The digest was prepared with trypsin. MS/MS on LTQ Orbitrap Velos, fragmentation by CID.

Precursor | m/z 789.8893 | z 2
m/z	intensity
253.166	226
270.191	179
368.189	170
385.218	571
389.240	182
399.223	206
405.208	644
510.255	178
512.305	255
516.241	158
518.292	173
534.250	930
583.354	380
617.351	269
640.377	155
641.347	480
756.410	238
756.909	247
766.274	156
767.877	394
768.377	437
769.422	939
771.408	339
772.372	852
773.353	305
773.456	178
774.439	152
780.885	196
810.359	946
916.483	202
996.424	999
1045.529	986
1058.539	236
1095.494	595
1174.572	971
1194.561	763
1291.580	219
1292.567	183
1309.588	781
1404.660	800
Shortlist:
- LRDVVGQ[Deamidated]FEETER - very strong
PTMs: deamidation on Q7
Molecular formula: C67H107N19O25
Mass error: -2.9 ppm
Share of listed intensity explained: 69%
Cleavages seen: 10 of 12
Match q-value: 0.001
Order not shown by the fragments: L1-R2, T11-E12
Matched peaks: 253.166 b2-17, 270.191 b2, 368.189 b3-17, 385.218 b3, 405.208 y3, 516.241 y4-18, 534.250 y4, 583.354 b5, 640.377 b6, 769.422 b7, 780.885 prec-18^2+, 810.359 y6, 916.483 b8, 996.424 y8, 1045.529 b9, 1095.494 y9, 1174.572 b10, 1194.561 y10, 1291.580 y11-18, 1292.567 y11-17, 1309.588 y11, 1404.660 b12